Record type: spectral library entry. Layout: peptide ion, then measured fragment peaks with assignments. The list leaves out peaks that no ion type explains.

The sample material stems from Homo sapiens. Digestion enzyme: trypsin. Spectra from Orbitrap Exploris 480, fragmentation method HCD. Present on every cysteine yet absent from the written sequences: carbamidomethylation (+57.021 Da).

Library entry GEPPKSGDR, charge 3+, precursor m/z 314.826
226.155 258 int(PK)
252.804 135 y7^3
321.172 79 y6-H2O^2
330.177 756 y6^2
378.703 999 y7^2
434.199 429 y4
562.295 286 y5
659.346 723 y6
Match probability: 99%

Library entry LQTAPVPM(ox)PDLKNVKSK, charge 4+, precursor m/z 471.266
216.134 53 y2-H2O
217.100 57 int(PM(ox)-CO)
225.123 63 b2-NH3
234.145 115 y2
242.150 185 b2
245.095 639 int(PM(ox))
294.181 63 int(PVP)
325.187 76 b3-H2O
343.197 78 b3
357.214 49 int(DLK)
362.240 47 y3
396.224 223 b4-H2O
408.769 203 y7^2
414.235 403 b4
424.904 385 y11^3
505.803 75 y9-H2O^2
511.287 213 b5
514.808 306 y9^2
575.350 143 y5
588.326 120 y10^2
604.853 226 y11-CH4SO^2
610.355 83 b6
627.847 74 y11-H2O^2
636.852 999 y11^2
702.913 40 y13-CH4SO^2
703.446 32 y6
734.913 55 y13^2
816.529 72 y7
931.554 23 y8
1010.601 39 y9-H2O
1028.608 575 y9
Match probability: 99%